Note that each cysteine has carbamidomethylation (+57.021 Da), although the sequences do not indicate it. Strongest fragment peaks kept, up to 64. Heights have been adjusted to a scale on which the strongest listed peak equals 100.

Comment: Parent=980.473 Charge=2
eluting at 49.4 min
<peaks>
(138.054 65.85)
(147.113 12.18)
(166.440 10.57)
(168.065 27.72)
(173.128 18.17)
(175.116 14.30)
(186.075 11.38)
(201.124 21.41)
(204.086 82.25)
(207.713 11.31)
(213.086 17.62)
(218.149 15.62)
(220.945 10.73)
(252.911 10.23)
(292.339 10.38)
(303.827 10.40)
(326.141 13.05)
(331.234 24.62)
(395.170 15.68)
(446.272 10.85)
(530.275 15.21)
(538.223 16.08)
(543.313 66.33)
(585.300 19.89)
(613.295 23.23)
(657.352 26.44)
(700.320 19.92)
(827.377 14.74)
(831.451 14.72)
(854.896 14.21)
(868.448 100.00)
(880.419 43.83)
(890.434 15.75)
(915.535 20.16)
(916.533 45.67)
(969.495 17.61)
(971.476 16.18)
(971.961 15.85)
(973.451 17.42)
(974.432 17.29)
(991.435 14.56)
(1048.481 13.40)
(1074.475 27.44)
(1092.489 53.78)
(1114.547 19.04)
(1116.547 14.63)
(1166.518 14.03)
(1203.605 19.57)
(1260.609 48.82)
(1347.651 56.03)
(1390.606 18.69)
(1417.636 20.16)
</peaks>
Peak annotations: 147.113 y1, 218.149 y2, 331.234 y3, 543.313 y5, 657.352 y6, 868.448 y8, 969.495 y9, 1116.547 y10, 1203.605 y11, 1260.609 y12, 1347.651 y13, 880.419 y17²⁺, 201.124 b2, 613.295 b6, 700.320 b7, 991.435 b10, 1092.489 b11, 1417.636 b14, 973.451 b10-H2O, 1074.475 b11-H2O, 173.128 a2, 585.300 a6, 971.476 p-H2O²⁺, 971.961 p-NH3²⁺, 213.086 internal PD, 538.223 internal PNNPD
Candidate sequences: {"TVSTSHSGSFTPNNPDLAK": 0.99}
Formula: C83H130N24O31 | Monoisotopic mass: 1958.9334 Da | Matched intensity: 59% | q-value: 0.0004 | Protein match: Rap1 GTPase-activating protein 1 (Rap1gap, A2ALS5) | Position in protein: 454-472 | Species: Mus musculus | Observed mass: 1958.931 Da | Specificity: one end was not made by the enzyme

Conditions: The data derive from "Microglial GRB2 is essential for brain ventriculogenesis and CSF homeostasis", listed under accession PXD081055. Sample species: Mus musculus. Sample details: material: whole brain; genotype: wild type (Grb2 fl/fl control). The digestion used trypsin. The measurements used Q Exactive Plus as the mass spectrometer and HCD for fragmentation.